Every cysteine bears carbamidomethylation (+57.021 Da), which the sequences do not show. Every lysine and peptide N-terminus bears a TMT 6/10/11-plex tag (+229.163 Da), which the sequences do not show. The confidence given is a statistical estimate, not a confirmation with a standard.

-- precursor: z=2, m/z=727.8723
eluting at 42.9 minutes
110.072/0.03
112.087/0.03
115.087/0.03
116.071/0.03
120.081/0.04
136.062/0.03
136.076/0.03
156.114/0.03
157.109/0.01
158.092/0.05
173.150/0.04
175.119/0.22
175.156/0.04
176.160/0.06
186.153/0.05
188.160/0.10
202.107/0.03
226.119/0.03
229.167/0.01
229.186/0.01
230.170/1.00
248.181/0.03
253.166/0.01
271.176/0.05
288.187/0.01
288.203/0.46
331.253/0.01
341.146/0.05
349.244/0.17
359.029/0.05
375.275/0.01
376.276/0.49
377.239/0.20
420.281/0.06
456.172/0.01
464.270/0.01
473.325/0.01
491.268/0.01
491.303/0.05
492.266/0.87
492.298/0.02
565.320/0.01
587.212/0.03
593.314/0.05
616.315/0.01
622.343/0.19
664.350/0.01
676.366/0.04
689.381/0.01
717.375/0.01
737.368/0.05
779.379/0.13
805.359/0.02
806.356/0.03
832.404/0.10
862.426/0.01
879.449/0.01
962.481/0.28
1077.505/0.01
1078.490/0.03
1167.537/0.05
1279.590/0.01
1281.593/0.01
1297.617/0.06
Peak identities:
  175.12 y1 +R
  288.20 y2 +L
  676.37 y6
  862.43 y8 +AD
  377.24 b1 +F
  464.27 b2 +S
  593.31 b3 +E
  664.35 b4 +A
  779.38 b5 +D
  1167.54 b9
  157.11 y1-H2O
  158.09 y1-NH3
  271.18 y2-NH3
  349.24 a1
  565.32 a3
  112.09 immonium R-NH3
  120.08 immonium F
  230.17 intact tag
Likeliest peptide: FSEADVSSDLR
Posterior probability: 99%
Molecular formula: C59[13C]4H100N15[15N]O23
Mass error: +3.3 ppm
Bond coverage: 7 of 10
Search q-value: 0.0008
From protein: Histone PARylation factor 1 (Hpf1, Q8CFE2)
Position in protein: 28-38
Organism: Mus musculus
Neutral mass: 1453.730 Da
Order not shown by the fragments: V6-D9

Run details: Species: Mus musculus. Conditions of this sample: strain: C57BL/6 background; material: tibialis anterior muscle; health: mixed: healthy and Duchenne muscular dystrophy models; multiplexed genotypes: wild type, mdx, mdx52 (3 mice each); fraction: IEF fraction 13. Digestion enzyme: trypsin. Tandem mass spectra were obtained on Q Exactive by means of HCD fragmentation.